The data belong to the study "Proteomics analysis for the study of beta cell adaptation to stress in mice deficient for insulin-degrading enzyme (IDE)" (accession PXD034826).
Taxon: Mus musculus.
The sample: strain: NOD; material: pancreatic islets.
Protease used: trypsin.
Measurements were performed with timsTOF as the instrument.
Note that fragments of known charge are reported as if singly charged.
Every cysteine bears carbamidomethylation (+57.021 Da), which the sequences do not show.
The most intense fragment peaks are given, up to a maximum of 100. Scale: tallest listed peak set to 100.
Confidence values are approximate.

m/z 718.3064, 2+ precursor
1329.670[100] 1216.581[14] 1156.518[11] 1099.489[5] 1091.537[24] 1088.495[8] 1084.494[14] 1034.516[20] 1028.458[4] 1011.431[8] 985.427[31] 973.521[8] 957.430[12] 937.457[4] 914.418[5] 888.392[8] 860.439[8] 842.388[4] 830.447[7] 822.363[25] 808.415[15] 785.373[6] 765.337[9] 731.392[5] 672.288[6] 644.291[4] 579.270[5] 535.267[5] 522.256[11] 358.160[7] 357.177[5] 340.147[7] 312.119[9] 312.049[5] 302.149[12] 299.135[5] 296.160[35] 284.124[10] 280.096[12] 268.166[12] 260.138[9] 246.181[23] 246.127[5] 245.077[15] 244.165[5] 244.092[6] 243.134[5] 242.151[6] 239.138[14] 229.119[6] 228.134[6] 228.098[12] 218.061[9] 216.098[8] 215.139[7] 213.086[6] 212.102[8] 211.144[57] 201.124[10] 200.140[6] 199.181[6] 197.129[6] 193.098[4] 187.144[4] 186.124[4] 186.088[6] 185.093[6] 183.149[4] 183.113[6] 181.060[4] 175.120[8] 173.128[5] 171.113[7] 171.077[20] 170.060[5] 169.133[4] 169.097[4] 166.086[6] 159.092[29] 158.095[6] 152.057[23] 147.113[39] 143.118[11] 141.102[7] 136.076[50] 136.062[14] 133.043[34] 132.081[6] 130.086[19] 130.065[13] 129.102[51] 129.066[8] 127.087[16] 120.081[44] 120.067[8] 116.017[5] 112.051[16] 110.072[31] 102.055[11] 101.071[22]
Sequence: WANYHLENAGCT, probability 0.80; else other, probability 0.20
Peak identities:
y1 120.067
y2 280.096
b5 672.288
b6 785.373
b7 914.418
b8 1028.458
b9 1099.489
b10 1156.518
y1-H2O 102.055
b8-NH3 1011.431
a5 644.291
imm. H 110.072
imm. C(cam) 133.043
imm. Y 136.076
imm. W 159.092